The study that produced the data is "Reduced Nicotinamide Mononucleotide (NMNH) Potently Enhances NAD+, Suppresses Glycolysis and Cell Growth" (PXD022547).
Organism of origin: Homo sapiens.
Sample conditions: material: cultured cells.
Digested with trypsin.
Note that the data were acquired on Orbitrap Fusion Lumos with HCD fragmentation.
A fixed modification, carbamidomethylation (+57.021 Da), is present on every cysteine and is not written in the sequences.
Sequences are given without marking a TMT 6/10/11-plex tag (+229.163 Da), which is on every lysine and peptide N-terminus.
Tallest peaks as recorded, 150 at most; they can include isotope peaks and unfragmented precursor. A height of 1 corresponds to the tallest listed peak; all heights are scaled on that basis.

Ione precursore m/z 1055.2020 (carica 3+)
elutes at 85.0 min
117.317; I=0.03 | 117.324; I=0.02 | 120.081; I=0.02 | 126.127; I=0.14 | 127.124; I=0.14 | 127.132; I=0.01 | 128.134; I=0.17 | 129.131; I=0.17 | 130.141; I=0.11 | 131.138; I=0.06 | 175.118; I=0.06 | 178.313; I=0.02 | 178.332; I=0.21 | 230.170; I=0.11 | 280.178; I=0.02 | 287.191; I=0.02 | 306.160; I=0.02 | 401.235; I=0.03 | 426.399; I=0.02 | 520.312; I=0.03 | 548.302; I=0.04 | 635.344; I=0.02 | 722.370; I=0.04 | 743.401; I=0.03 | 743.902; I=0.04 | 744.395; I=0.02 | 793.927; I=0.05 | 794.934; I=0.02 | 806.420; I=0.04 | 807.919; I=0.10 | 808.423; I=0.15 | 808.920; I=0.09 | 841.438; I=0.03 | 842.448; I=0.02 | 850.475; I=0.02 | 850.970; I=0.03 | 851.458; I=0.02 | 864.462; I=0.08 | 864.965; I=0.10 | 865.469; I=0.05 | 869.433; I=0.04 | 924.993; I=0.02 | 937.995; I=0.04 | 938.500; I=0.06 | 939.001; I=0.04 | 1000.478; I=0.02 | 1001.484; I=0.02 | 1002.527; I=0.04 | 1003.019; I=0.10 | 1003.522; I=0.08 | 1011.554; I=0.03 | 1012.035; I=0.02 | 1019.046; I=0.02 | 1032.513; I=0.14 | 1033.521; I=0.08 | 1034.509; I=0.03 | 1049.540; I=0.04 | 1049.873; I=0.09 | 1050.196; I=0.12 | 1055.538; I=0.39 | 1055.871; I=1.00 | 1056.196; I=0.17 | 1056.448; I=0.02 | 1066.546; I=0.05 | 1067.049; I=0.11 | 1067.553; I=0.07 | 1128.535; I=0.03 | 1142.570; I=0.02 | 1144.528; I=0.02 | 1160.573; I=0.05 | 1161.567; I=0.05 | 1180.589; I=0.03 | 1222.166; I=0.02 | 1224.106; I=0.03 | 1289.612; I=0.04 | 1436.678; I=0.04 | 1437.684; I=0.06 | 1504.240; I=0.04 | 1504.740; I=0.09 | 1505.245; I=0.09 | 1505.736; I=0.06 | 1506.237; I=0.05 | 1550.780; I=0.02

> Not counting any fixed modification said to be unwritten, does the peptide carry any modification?
No, nothing to report.

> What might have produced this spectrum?
- GNFSSFMQKEIFEQPESVVNTMR (0.99)

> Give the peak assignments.
175.118  y1+
306.160  y2+
806.420  y7+
1032.513  y9+
1160.573  y10+
1289.612  y11+
1436.678  y12+
287.191  b1+
401.235  b2+
548.302  b3+
722.370  b5+
869.433  b6+
1000.478  b7+
1128.535  b8+
743.401  b9++
807.919  b10++
864.462  b11++
937.995  b12++
1002.527  b13++
1066.546  b14++
1142.570  y10-H2O+
520.312  a3+
841.438  a6+
120.081  F immonium
230.170  whole tag
126.127  tag reporter
127.124  tag reporter
127.132  tag reporter
128.134  tag reporter
129.131  tag reporter
130.141  tag reporter
131.138  tag reporter
743.902  b9++ 13C
808.423  b10++ 13C
808.920  b10++ 13C2
842.448  a6+ 13C
864.965  b11++ 13C
865.469  b11++ 13C2
938.500  b12++ 13C
939.001  b12++ 13C2
1001.484  b7+ 13C
1033.521  y9+ 13C
1067.049  b14++ 13C
1067.553  b14++ 13C2
1161.567  y10+ 13C
1437.684  y12+ 13C

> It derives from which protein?
Glutamine--fructose-6-phosphate aminotransferase [isomerizing] 1 (GFPT1, Q06210), residues 337 to 359.

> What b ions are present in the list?
b1, b2, b3, b5, b6, b7, b8, b9, b10, b11, b12, b13 and b14.

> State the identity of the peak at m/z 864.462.
That's b11++ at m/z 864.462, in other words the first 11 residues (GNFSSFMQKEI), charge 2+.